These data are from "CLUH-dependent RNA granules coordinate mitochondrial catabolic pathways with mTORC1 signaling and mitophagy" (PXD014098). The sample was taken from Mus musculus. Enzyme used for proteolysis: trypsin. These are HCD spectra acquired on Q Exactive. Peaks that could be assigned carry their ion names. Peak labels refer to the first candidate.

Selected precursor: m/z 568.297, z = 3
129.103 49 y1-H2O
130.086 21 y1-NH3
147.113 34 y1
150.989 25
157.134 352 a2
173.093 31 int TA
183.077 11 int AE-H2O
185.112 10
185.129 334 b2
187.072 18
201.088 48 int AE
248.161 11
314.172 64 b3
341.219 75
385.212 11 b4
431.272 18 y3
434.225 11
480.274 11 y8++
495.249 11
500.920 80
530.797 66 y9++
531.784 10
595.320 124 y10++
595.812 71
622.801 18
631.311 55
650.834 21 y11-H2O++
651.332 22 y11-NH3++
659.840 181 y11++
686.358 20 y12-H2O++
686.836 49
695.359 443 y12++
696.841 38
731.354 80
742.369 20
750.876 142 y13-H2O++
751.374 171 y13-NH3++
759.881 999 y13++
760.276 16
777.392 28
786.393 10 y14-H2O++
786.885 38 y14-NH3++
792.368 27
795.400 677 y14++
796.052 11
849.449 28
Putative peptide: LAEAEETARTAERQK (0.99)
PTMs: none | Molecular formula: C69H119N23O27 | Share of listed intensity explained: 85% | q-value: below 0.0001 | Source protein: Cell cycle and apoptosis regulator protein 2 (Ccar2, Q8VDP4) | Position in protein: 867-881 | Measured neutral mass: 1701.869 Da